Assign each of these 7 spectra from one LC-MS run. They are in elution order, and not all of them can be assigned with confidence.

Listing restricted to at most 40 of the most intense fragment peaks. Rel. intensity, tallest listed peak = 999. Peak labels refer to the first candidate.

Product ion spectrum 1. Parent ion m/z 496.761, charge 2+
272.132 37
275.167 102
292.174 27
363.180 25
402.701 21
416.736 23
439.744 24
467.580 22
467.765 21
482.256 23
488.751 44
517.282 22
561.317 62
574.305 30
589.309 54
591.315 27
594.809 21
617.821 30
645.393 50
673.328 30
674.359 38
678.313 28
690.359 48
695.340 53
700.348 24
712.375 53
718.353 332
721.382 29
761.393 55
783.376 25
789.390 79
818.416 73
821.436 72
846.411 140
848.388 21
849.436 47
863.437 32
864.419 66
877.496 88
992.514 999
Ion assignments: no ion series assigned
Peptide: unknown
Precursor neutral mass: 991.507 Da

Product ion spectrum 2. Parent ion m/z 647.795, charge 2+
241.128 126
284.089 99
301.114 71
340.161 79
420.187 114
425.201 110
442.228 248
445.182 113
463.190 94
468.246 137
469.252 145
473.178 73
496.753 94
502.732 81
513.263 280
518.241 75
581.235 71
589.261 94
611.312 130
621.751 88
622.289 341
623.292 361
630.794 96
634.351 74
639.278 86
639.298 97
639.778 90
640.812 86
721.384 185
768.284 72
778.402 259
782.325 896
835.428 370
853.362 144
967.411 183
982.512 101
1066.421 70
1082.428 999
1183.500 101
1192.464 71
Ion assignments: no ion series assigned
Peptide: unassigned
Precursor neutral mass: 1293.575 Da

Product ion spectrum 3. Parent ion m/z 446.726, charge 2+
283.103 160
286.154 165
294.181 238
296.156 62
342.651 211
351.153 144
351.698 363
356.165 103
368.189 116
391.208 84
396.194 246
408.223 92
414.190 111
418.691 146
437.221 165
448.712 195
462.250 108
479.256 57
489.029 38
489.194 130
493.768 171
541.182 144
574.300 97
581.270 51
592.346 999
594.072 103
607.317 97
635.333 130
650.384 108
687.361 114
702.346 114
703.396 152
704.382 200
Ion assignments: 294.18 y2 +FK, 408.22 y3 +N, 479.26 y4 +A, 592.35 y5 +L, 283.10 b3-H2O, 396.19 b4-H2O, 581.27 b6-H2O
Peptide: GDQLANFK
Certainty: fair, 70%
Precursor neutral mass: 891.437 Da

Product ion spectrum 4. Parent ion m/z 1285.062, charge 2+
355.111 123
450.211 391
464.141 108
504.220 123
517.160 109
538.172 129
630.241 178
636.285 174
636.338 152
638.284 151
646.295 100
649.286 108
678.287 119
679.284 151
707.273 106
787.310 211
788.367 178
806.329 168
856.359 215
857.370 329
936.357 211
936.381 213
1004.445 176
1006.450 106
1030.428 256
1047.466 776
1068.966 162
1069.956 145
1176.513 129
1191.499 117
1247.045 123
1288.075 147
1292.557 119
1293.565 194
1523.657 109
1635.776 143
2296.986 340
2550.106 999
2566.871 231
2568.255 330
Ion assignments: no ion series assigned
Peptide: none found
Precursor neutral mass: 2568.109 Da

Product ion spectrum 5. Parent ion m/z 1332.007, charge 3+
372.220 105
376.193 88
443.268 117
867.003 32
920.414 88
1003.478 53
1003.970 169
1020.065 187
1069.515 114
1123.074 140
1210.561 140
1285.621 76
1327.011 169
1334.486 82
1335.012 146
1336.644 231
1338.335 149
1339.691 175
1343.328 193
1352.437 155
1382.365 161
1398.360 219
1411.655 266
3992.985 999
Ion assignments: no ion series assigned
Peptide: unidentified
Precursor neutral mass: 3992.999 Da

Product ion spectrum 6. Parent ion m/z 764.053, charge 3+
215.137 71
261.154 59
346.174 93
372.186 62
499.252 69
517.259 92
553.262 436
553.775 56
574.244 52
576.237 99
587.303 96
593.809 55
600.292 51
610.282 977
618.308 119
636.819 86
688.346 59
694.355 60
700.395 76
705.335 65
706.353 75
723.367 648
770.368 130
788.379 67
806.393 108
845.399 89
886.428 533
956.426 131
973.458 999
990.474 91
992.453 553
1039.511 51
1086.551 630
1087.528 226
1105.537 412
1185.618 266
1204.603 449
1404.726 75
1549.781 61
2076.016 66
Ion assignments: no ion series assigned
Peptide: unknown
Precursor neutral mass: 2289.137 Da

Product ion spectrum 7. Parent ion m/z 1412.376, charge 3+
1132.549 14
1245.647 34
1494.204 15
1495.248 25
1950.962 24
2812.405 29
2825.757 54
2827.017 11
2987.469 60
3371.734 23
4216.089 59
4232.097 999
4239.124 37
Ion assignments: no ion series assigned
Peptide: unknown
Precursor neutral mass: 4234.106 Da

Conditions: Sample source (organism): Flavobacterium johnsoniae. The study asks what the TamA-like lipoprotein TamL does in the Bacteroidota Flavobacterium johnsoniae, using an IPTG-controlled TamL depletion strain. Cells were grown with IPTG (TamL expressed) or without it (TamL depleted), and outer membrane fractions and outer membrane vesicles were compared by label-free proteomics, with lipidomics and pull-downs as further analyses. Sample conditions: medium: CYE medium. Proteolysis was carried out with trypsin. Spectra from timsTOF Pro.